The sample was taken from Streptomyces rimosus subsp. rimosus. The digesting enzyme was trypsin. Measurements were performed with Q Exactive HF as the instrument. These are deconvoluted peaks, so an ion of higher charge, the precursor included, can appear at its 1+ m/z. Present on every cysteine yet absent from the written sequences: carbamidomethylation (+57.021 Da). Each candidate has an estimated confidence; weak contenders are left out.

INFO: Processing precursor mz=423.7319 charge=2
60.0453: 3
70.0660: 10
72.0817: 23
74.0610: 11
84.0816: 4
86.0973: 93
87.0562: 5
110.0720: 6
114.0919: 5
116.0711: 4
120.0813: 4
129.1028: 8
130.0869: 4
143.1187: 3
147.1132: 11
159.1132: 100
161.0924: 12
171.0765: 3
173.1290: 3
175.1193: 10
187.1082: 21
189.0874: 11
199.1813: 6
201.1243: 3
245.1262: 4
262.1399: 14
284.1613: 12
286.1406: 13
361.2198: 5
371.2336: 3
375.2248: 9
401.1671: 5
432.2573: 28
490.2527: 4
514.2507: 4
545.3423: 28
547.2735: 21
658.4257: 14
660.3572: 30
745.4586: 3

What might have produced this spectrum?
SVIGDLDK
Match confidence: almost certain, 99%

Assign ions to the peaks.
y1 +K: 147.1132
y2 +D: 262.1399
y3 +L: 375.2248
y4 +D: 490.2527
y5 +G: 547.2735
y6 +I: 660.3572
b2 +SV: 187.1082
y1-H2O: 129.1028
y1-NH3: 130.0869
a1: 60.0453
a2: 159.1132
int. IGD: 286.1406
int. GDLD: 401.1671
Imm-V: 72.0817
Imm-K-NH3: 84.0816
Imm-L/I: 86.0973

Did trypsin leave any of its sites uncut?
No missed cleavages.